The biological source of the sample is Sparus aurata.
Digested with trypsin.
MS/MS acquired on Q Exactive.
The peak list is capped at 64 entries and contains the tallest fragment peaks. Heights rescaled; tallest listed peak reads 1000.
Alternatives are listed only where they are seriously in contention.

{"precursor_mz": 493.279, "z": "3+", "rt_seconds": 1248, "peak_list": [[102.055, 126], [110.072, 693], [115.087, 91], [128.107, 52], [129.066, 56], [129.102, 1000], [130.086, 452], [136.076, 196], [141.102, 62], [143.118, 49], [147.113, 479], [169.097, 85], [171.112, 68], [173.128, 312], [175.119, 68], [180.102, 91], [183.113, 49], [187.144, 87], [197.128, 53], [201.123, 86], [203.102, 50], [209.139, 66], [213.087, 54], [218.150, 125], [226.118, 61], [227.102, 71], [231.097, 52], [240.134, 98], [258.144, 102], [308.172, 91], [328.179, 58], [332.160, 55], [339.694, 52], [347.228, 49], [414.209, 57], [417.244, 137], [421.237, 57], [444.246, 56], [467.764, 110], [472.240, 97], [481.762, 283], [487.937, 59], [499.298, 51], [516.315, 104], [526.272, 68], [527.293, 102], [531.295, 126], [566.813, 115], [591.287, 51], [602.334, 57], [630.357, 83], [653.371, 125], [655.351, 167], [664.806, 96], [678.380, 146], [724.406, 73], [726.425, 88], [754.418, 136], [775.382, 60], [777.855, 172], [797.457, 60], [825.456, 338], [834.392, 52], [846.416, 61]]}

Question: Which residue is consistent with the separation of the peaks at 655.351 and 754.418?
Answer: Here the gap is 99.067, a match for valine (V) with its residue mass of 99.068.

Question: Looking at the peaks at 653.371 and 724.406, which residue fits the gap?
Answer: Taking the difference yields 71.035, in agreement with alanine (A), residue mass 71.037.

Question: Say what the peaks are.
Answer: 147.113 y1; 417.244 y4; 516.315 y5; 653.371 y6; 724.406 y7; 414.209 b3; 527.293 b4; 655.351 b5; 328.179 b5^2+; 754.418 b6; 825.456 b7; 481.762 b8^2+; 531.295 b9^2+; 566.813 b10^2+; 602.334 b11^2+; 129.102 y1-H2O; 130.086 y1-NH3; 258.144 y2-NH3; 102.055 a1; 499.298 a4; 726.425 a6; 797.457 a7; 143.118 internal VA-CO; 171.112 internal VA; 308.172 internal VAH; 110.072 imm(H)

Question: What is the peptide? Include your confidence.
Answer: {"ERQIQVAHVAAQK": "confident"}